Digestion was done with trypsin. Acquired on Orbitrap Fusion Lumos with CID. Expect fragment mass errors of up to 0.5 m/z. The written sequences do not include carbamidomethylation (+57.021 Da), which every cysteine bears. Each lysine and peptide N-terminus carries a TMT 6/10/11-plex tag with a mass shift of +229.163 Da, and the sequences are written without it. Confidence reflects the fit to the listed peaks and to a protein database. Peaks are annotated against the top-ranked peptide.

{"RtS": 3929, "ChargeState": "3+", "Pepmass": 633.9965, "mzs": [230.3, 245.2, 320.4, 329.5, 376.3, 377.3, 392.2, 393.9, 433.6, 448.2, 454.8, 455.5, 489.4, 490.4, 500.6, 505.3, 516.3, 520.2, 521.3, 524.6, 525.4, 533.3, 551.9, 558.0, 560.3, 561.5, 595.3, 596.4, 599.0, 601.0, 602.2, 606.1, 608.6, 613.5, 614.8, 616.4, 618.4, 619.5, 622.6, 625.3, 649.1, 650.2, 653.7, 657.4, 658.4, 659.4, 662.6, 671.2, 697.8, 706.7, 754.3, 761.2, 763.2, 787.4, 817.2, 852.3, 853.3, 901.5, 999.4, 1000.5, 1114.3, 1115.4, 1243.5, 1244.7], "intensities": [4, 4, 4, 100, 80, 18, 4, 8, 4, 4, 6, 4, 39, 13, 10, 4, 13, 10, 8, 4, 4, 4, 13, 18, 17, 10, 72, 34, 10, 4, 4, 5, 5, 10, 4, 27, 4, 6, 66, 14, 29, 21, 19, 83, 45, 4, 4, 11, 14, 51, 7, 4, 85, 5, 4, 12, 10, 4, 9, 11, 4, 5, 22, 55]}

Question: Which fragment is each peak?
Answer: {"376.3": "y1 +K", "489.4": "y2 +L", "245.2": "y2 2+", "560.3": "y3 +A", "657.4": "y4 +P", "329.5": "y4 2+", "393.9": "y5 2+ +E", "901.5": "y6 +D", "524.6": "y7 2+ +F", "653.7": "y9 2+ +PC", "448.2": "b2 +M(+15.99)A", "595.3": "b3 +F", "852.3": "b5 +PC", "999.4": "b6 +F", "500.6": "b6 2+", "1114.3": "b7 +D", "558.0": "b7 2+", "1243.5": "b8 +E", "622.6": "b8 2+", "671.2": "b9 2+ +P", "706.7": "b10 2+ +A", "763.2": "b11 2+ +L", "613.5": "b8-H2O 2+", "516.3": "y7-NH3 2+ or y7-H2O 2+", "490.4": "y2 iso1", "596.4": "b3 iso1", "658.4": "y4 iso1"}

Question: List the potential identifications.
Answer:
1) M(+15.99)AFPCFDEPALK - 99%

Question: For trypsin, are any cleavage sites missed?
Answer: Missed cleavages: none.

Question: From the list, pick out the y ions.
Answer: y1, y2, y3, y4, y5, y6, y7 and y9.

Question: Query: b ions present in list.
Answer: b2, b3, b5, b6, b7, b8, b9, b10 and b11.

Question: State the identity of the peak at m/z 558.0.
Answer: m/z: 558.0 | Ion: b7 2+ | Description: the first 7 residues (MAFPCFD), charge 2+